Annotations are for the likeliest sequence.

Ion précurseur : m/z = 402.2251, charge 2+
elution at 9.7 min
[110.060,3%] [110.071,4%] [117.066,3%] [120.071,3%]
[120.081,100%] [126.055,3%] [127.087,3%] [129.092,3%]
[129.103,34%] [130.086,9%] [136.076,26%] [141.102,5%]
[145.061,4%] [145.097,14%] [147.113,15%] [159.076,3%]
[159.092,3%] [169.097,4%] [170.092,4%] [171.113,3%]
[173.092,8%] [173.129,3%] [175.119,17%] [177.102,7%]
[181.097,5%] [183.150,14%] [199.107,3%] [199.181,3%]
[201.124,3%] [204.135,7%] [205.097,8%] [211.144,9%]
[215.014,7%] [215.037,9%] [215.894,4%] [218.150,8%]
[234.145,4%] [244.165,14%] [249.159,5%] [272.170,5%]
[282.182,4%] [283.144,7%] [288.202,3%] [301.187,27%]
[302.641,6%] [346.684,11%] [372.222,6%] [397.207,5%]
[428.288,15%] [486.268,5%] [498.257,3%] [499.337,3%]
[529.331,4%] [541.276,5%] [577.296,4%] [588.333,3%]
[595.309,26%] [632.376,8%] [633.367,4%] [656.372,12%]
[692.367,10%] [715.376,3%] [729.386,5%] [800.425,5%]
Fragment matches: 147.11 [y1], 204.14 [y2], 301.19 [y3], 372.22 [y4], 486.27 [y5], 656.37 [y7], 205.10 [b2], 129.10 [y1-H2O], 130.09 [y1-NH3], 177.10 [a2], 120.08 [Imm-F]
Putative IDs:
1) FGLNAPGK (prob. 0.99)
Formula: C37H58N10O10
Theoretical neutral mass: 802.4337 Da
Precursor error: +2.4 ppm
Bond coverage: 7 of 7
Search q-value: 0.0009
Source protein: cinnamyl-alcohol dehydrogenase (LOC100828033, I1IPY8)
Location: 238-245
Observed mass: 802.436 Da
Order not shown by the fragments: none

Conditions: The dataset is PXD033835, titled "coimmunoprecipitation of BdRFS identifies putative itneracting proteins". The sample was sourced from Brachypodium distachyon. The study looks for proteins that interact with the Brachypodium distachyon Regulator of Stress and Flowering protein (BdRFS) in healthy leaf tissue. An N-terminally His-SUMO-tagged BdRFS, truncated by its first 45 residues to make it soluble, was used as bait for co-immunoprecipitation, and the eluted proteins were identified by LC-MS/MS. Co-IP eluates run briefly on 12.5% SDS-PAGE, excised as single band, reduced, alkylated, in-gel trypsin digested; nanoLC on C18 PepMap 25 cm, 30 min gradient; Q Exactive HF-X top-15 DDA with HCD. Sample details: material: leaf; health: healthy; extract: co-immunoprecipitation eluate, in-gel trypsin digest. Enzymatic digestion was performed using trypsin. Fragmentation type: HCD.